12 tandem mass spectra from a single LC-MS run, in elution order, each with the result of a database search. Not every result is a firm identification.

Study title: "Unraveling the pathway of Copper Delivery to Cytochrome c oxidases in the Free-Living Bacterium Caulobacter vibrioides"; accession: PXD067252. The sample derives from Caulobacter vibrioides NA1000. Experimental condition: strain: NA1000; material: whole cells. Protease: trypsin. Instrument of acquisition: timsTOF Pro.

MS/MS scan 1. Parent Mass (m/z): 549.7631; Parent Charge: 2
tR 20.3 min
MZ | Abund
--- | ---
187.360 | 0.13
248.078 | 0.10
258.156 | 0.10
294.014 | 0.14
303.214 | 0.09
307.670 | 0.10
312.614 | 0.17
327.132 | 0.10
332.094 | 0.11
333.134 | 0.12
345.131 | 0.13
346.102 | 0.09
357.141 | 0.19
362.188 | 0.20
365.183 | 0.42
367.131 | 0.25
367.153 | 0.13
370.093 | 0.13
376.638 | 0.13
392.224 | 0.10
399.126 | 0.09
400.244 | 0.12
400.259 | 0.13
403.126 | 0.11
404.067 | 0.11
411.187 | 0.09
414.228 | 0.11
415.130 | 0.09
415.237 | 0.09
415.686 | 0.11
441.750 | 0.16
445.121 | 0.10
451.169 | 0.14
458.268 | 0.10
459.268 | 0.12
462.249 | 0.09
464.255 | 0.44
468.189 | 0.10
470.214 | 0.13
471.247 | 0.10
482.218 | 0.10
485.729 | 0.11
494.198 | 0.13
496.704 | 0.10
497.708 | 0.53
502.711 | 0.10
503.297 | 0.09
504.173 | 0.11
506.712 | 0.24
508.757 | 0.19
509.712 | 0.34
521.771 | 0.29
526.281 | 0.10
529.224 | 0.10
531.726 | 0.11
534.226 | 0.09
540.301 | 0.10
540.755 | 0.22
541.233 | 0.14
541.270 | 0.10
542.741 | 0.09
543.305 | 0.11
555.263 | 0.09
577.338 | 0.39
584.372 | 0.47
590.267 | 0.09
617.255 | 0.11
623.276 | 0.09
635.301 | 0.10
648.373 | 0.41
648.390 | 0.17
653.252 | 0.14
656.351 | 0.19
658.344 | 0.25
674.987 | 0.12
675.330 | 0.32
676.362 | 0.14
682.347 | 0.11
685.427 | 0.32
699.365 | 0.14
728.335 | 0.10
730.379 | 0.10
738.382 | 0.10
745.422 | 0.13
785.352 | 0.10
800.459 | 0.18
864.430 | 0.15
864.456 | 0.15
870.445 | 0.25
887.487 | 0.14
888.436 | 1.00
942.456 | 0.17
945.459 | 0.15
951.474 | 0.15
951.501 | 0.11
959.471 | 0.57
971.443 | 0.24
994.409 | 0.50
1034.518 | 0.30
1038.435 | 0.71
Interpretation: M(ox)SDTALVM(ox)AK
Match probability: 90%
Labelled peaks:
- 332.094: b3-H2O
- 365.183: y3
- 464.255: y4
- 504.173: b5-H2O
- 540.755: p-H2O^2
- 577.338: y5
- 584.372: y6-CH4SO
- 617.255: b6-H2O
- 648.373: y6
- 685.427: y7-CH4SO
- 864.456: y8
- 887.487: y9-CH4SO
- 951.474: y9

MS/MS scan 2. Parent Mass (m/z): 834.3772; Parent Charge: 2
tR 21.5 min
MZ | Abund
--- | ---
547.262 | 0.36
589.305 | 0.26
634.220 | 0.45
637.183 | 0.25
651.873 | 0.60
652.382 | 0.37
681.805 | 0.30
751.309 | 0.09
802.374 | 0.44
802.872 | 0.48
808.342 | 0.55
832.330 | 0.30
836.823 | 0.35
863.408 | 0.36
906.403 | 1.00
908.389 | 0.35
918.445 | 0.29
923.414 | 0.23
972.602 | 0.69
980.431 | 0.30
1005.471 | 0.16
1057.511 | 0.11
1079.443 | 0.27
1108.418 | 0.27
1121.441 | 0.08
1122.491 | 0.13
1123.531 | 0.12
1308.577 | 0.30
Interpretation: GALSAM(ox)GM(ox)DNVSAAGAGR
Match probability: 60%
Labelled peaks:
- 547.262: b6
- 589.305: y7
- 751.309: b8
- 802.374: p-CH4SO^2
- 802.872: p-CH4SO^2 isotope
- 1079.443: b11
- 1308.577: b14

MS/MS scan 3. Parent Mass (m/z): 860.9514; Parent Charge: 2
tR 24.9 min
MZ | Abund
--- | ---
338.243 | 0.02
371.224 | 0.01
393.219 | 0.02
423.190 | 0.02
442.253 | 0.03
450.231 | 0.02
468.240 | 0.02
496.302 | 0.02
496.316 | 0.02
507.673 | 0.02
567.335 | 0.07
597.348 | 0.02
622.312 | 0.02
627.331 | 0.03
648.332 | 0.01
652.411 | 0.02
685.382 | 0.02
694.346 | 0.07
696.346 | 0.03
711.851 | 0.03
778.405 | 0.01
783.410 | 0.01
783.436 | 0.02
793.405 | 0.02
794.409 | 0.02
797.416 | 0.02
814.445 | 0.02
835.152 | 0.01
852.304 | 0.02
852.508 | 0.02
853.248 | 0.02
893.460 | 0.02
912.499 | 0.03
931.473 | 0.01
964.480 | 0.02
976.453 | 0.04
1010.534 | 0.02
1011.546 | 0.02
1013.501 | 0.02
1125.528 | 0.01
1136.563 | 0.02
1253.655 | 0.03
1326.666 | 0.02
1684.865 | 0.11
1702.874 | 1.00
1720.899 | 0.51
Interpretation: QPELKDVQTDAHLAR
Match probability: 90%
Labelled peaks:
- 450.231: b4-H2O
- 468.240: b4
- 496.302: y4
- 567.335: y5
- 627.331: y11^2
- 694.346: b6-NH3
- 783.410: y7
- 793.405: b7-NH3
- 893.460: y8-H2O
- 1010.534: y9
- 1011.546: y9 isotope
- 1136.563: b10-H2O
- 1253.655: y11
- 1720.899: p

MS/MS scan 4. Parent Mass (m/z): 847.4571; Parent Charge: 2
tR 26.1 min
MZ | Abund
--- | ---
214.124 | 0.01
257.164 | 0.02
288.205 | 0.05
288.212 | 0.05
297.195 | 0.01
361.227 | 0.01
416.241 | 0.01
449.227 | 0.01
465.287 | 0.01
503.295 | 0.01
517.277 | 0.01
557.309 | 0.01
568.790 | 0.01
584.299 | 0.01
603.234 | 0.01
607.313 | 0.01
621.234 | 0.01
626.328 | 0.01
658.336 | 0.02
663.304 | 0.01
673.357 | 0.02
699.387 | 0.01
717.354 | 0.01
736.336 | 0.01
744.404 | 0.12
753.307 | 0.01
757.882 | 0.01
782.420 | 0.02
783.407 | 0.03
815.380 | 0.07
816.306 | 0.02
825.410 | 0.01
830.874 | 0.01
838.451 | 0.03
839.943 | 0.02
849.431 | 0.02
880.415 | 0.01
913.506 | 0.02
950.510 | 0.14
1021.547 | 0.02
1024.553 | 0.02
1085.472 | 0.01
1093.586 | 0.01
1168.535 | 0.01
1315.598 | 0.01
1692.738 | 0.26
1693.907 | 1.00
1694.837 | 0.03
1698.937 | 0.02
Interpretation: KPAYAAAAPAPGAPGDLR
Match probability: 90%
Labelled peaks:
- 288.205: y2
- 297.195: b3
- 557.309: y5
- 673.357: b7
- 744.404: b8
- 782.420: y8
- 783.407: y17^2
- 838.451: p-H2O^2
- 950.510: y10
- 1021.547: y11
- 1693.907: p

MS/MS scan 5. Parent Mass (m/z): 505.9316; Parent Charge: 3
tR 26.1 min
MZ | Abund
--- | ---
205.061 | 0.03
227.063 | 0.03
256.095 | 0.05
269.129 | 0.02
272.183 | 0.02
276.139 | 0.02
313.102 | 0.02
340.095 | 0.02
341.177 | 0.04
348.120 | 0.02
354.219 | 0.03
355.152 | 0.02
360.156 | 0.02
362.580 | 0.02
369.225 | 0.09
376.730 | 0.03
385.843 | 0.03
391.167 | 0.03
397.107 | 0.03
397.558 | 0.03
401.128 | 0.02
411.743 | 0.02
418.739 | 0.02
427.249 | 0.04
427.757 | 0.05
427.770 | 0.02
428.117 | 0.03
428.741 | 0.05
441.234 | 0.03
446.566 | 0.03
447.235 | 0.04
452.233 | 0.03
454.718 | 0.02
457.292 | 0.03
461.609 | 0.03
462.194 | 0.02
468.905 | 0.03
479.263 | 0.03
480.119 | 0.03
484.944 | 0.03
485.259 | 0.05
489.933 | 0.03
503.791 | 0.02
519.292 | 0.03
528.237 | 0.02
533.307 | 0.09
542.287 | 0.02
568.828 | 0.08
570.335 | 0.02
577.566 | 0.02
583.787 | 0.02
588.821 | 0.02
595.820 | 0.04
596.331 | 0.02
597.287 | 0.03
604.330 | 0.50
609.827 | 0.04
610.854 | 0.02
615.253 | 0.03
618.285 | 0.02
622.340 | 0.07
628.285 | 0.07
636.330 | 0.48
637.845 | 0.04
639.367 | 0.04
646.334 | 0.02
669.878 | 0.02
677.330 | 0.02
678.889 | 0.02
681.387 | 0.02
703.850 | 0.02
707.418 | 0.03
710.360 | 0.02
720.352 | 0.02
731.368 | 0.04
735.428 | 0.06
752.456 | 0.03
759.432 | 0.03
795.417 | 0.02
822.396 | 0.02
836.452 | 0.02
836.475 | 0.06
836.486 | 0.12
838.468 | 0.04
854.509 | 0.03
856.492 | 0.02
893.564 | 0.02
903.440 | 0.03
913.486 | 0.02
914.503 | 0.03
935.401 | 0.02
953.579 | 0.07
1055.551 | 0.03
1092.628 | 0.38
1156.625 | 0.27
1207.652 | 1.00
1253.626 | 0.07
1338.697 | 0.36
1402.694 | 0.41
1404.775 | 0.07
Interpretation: LMDM(ox)GVTINRPPR
Match probability: 99%
Labelled peaks:
- 360.156: b3
- 369.225: y3
- 376.730: y6^2
- 418.739: y7-NH3^2
- 427.249: y7^2
- 604.330: y11-CH4SO^2
- 622.340: y5-NH3
- 636.330: y11^2
- 639.367: y5
- 735.428: y6-NH3
- 752.456: y6
- 836.475: y7-NH3
- 1092.628: y10-CH4SO
- 1156.625: y10
- 1207.652: y11-CH4SO
- 1338.697: y12-CH4SO
- 1402.694: y12

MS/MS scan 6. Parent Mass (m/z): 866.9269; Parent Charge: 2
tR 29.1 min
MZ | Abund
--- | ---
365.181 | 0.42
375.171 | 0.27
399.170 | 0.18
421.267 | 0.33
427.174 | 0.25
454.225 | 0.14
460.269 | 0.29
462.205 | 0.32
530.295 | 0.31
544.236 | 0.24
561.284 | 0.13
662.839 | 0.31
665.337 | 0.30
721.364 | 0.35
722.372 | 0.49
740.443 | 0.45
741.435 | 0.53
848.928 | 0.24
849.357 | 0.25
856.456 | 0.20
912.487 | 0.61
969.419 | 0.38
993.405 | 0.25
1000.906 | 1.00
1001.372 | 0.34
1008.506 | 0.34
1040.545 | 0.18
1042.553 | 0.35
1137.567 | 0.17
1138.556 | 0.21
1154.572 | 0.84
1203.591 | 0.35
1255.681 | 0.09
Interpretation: GAYTSVNQGDPLANTPK
Match probability: 90%
Labelled peaks:
- 375.171: b4-H2O
- 462.205: b5-H2O
- 530.295: y5
- 721.364: y14^2
- 740.443: y7
- 912.487: y9
- 1040.545: y10
- 1137.567: y11-NH3
- 1154.572: y11
- 1203.591: b12

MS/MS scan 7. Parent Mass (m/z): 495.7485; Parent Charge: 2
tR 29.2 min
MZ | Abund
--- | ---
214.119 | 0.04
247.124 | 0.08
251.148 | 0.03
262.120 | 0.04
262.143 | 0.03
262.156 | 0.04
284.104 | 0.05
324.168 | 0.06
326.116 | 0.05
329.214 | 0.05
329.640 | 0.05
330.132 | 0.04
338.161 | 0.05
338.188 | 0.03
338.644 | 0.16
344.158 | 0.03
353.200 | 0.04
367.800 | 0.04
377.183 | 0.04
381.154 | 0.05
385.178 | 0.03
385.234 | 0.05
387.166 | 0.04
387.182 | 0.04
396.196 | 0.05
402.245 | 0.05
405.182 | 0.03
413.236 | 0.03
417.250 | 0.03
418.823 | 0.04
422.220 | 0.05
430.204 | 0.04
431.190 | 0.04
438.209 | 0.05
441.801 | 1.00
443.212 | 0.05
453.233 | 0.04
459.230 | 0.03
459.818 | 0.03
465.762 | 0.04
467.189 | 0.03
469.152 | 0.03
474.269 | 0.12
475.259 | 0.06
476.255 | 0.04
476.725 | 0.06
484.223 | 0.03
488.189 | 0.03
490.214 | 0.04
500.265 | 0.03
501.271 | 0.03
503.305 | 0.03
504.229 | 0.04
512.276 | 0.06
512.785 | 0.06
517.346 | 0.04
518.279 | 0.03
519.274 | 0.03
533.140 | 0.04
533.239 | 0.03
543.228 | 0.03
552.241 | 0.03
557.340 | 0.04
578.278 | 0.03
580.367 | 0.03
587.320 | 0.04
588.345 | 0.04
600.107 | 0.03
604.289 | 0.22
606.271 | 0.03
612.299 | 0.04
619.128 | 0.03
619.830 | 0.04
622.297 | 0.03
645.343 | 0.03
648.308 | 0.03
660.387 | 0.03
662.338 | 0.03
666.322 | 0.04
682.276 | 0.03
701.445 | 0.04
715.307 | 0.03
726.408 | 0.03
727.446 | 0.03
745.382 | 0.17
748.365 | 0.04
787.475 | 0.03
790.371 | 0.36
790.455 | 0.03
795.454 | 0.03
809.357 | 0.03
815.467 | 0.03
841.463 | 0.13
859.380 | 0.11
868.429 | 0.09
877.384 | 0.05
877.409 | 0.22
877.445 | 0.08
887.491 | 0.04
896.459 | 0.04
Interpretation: LSWEVNDK
Match probability: 98%
Labelled peaks:
- 262.143: y2
- 387.182: y6-NH3^2
- 430.204: y7-H2O^2
- 475.259: y4
- 604.289: y5
- 790.371: y6
- 859.380: y7-H2O
- 877.409: y7

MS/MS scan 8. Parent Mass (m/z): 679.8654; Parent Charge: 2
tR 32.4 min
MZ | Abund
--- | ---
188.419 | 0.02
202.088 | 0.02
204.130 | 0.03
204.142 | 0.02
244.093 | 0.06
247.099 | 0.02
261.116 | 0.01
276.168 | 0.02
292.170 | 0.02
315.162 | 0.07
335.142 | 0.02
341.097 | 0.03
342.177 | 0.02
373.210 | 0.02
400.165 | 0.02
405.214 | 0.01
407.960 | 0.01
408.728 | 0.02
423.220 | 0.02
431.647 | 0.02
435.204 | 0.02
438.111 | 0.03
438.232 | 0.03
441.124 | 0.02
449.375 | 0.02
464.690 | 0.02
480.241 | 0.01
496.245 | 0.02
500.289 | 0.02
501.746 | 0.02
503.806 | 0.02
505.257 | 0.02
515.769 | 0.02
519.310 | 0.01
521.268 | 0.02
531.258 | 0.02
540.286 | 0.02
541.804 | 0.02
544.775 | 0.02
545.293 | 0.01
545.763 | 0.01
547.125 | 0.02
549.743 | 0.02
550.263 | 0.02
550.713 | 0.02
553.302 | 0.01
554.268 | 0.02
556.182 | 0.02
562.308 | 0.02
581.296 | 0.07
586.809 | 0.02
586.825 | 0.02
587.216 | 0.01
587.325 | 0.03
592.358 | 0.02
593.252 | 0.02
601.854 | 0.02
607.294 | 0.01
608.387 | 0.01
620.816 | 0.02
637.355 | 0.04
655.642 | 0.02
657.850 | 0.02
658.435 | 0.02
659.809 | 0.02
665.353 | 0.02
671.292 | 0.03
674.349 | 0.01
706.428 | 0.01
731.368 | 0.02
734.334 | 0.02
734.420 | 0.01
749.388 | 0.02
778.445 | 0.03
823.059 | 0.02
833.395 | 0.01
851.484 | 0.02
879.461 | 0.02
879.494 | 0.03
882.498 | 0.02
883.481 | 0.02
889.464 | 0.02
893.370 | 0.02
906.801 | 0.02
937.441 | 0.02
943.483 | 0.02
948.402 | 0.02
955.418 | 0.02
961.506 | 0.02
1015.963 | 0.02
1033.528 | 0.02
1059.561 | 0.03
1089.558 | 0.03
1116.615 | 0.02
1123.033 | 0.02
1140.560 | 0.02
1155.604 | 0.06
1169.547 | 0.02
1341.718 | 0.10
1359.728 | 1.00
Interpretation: WGPRPAITFEGK
Match probability: 90%
Labelled peaks:
- 204.130: y2
- 315.162: y3-H2O
- 423.220: y8-NH3^2
- 480.241: y4
- 505.257: b9-NH3^2
- 581.296: y5
- 586.825: y11^2
- 637.355: a6
- 665.353: b6
- 778.445: b7
- 879.494: b8
- 1155.604: b10

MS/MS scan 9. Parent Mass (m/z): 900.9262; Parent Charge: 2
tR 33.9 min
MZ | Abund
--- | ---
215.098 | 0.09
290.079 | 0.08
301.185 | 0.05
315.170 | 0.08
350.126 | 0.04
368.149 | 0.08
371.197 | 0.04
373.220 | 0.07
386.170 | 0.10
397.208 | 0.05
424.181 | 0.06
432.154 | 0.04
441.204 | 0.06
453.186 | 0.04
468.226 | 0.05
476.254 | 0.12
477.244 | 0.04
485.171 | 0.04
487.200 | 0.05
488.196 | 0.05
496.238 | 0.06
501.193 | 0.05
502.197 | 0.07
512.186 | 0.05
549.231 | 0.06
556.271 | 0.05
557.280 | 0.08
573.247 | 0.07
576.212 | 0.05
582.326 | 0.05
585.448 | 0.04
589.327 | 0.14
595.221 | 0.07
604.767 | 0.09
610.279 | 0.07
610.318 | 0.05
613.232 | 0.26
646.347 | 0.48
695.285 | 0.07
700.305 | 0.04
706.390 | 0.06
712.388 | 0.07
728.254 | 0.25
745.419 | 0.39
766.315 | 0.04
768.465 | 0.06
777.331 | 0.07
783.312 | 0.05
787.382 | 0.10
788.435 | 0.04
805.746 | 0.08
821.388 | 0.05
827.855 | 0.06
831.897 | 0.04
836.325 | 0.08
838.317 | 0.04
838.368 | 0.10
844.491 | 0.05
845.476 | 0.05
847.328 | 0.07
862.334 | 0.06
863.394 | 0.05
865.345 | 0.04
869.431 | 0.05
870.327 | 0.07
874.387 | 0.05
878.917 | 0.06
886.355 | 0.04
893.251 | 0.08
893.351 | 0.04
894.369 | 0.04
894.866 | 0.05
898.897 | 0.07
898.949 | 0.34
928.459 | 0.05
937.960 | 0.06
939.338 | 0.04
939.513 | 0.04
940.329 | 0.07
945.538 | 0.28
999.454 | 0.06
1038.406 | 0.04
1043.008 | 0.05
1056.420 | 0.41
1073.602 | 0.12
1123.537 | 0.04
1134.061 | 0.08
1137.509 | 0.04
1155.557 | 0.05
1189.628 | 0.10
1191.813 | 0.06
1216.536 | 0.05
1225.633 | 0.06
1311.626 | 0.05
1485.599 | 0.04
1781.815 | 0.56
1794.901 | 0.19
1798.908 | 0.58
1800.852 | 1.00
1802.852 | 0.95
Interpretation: SGGM(ox)TYDQTVVGLDVSR
Match probability: 99%
Labelled peaks:
- 386.170: b5-CH4SO
- 432.154: b5-H2O
- 476.254: y4
- 549.231: b6-CH4SO
- 589.327: y5
- 595.221: b6-H2O
- 613.232: b6
- 646.347: y6
- 728.254: b7
- 745.419: y7
- 838.317: b8-H2O
- 844.491: y8
- 939.338: b9-H2O
- 940.329: b9-NH3
- 945.538: y9
- 1038.406: b10-H2O
- 1056.420: b10
- 1073.602: y10
- 1137.509: b11-H2O
- 1800.852: p

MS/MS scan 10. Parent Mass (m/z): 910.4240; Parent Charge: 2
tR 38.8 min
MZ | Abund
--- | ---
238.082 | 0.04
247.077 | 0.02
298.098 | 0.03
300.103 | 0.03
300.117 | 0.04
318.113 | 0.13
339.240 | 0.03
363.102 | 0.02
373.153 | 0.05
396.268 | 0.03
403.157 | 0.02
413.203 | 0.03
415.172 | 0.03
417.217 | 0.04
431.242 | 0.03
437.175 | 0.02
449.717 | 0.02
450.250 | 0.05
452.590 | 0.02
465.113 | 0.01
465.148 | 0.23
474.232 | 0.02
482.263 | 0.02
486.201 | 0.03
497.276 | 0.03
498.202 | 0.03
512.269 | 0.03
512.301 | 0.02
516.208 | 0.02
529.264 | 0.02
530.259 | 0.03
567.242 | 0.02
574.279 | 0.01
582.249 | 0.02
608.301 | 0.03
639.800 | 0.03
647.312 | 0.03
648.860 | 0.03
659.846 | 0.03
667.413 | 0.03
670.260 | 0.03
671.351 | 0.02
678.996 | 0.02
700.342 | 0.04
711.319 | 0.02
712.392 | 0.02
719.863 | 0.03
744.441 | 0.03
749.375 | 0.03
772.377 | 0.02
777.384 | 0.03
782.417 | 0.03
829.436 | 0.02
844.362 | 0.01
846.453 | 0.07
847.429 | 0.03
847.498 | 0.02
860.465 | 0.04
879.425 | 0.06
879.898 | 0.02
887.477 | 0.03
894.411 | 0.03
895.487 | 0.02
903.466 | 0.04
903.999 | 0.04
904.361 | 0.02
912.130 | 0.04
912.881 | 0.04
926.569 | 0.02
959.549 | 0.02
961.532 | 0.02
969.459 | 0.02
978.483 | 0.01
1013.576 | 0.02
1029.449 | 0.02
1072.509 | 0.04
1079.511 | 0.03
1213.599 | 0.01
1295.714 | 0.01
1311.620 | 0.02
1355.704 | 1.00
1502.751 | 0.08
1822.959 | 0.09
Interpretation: MDAM(ox)PPSDLPEVAFAGR
Match probability: 90%
Labelled peaks:
- 247.077: b2
- 300.103: b3-H2O
- 318.113: b3
- 413.203: PSDL internal
- 450.250: y4
- 465.148: b4
- 498.202: b5-CH4SO
- 529.264: y10-NH3^2
- 829.436: y8-NH3
- 846.453: y8
- 959.549: y9
- 1355.704: y13
- 1502.751: y14

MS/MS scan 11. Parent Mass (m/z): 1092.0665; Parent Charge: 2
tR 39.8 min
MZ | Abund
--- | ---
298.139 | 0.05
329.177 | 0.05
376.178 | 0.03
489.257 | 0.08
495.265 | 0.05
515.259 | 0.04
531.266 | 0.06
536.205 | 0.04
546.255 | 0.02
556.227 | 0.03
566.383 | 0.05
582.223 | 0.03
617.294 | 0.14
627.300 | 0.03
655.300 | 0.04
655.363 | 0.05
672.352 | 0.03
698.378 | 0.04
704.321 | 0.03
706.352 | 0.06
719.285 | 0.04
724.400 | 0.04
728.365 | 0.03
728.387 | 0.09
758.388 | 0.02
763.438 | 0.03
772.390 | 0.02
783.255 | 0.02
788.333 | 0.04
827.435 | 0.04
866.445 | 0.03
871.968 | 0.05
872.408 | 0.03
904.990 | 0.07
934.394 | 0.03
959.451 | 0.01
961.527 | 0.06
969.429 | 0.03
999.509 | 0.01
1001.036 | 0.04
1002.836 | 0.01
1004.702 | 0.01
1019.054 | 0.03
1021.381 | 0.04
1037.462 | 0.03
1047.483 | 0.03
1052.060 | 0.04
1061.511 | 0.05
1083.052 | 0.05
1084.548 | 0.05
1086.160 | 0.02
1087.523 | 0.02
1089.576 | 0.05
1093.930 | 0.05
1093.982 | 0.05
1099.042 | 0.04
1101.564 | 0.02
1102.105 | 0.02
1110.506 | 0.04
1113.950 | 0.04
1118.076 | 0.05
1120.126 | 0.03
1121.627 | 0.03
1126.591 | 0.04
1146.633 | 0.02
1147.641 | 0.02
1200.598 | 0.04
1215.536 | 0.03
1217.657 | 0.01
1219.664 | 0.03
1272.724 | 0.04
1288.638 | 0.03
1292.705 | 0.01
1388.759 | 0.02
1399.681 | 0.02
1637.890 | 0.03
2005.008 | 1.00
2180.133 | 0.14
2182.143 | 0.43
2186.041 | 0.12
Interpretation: M(ox)VELGASPANITGVVGPC(cam)IGPK
Match probability: 90%
Labelled peaks:
- 546.255: b5
- 617.294: b6
- 704.321: b7
- 728.387: y7
- 827.435: y8
- 872.408: b9
- 969.429: b10-NH3
- 1083.052: p-H2O^2
- 1200.598: b12
- 1637.890: y17

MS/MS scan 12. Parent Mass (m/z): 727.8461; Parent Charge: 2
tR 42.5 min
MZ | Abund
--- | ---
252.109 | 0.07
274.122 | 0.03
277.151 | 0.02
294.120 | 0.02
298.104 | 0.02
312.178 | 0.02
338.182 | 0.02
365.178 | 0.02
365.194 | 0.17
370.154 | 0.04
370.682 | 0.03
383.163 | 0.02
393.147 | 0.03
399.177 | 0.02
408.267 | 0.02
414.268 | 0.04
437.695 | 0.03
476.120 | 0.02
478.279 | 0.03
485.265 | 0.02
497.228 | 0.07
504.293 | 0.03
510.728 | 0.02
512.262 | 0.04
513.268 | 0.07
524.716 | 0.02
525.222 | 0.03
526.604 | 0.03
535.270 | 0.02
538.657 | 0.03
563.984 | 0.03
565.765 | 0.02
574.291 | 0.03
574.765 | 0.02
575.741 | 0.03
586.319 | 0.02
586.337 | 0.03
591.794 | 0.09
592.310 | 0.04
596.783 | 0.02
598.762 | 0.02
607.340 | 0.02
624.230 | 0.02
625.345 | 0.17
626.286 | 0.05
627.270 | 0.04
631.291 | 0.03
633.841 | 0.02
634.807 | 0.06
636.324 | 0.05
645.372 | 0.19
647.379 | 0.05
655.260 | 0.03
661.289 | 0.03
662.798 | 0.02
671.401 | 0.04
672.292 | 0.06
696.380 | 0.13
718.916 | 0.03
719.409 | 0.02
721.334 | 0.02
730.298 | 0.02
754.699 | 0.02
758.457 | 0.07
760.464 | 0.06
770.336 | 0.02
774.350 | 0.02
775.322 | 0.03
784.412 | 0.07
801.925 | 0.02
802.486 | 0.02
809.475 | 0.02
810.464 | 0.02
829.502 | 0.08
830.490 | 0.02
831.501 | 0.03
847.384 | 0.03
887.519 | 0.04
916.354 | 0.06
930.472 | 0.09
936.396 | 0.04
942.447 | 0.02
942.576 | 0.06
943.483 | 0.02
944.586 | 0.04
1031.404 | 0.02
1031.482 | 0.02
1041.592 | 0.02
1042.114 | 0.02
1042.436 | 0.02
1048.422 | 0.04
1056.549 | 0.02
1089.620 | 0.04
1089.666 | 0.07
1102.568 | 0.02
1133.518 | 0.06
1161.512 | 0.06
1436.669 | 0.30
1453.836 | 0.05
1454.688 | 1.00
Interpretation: WSNHFFDNLFK
Match probability: 90%
Labelled peaks:
- 274.122: b2
- 277.151: y2-NH3
- 370.154: b3-H2O
- 497.228: a4
- 524.716: b8^2
- 525.222: b4
- 626.286: y10-NH3^2
- 634.807: y10^2
- 636.324: y5
- 655.260: b5-NH3
- 672.292: b5
- 930.472: y7
- 1031.404: b8-NH3
- 1048.422: b8
- 1133.518: a9
- 1161.512: b9
- 1454.688: p
Probably mixed in: GGHLFLALPPLYR (2+, m/z 727.42): b3 252.109, y2 338.182, b4 365.194, b5 512.262, b6 625.345, y5 645.372, b7 696.380, y6 758.457, y8 942.576